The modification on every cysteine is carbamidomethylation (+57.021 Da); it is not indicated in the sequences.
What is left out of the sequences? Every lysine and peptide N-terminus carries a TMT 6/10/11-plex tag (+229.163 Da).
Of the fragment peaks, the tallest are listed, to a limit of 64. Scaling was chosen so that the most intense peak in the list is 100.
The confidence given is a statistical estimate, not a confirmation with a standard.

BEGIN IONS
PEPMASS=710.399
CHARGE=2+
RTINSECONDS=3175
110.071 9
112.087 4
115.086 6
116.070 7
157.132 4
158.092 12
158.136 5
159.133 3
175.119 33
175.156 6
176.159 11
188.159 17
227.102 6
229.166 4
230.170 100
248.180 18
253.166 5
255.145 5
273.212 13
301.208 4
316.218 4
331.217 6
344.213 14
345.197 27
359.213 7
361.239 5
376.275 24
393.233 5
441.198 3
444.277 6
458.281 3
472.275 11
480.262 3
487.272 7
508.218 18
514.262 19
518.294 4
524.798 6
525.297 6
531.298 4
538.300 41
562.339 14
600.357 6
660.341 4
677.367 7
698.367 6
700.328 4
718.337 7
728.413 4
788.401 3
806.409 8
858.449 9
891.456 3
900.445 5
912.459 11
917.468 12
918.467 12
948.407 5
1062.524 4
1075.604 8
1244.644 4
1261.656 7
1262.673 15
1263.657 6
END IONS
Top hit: N[+0.9840]LREDGEK
P(correct): 90%
Modified residues: deamidation on N1 | Order taken from the database: G6-E7
Peak identities:
112.087: immonium R-NH3
230.170: cleaved tag
345.197: b1
376.275: y1
458.281: b2
514.262: LRED internal
538.300: y7^2
562.339: y3
660.341: y4-NH3
677.367: y4
788.401: y5-H2O
806.409: y5
858.449: b5

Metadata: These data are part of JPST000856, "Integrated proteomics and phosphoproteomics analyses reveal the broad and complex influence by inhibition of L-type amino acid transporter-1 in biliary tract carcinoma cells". Sample species: Homo sapiens. Sample conditions: strain: KKU-213; material: biliary tract cancer cells; extract: whole proteome. The digestion used trypsin. The measurements were made on Q Exactive.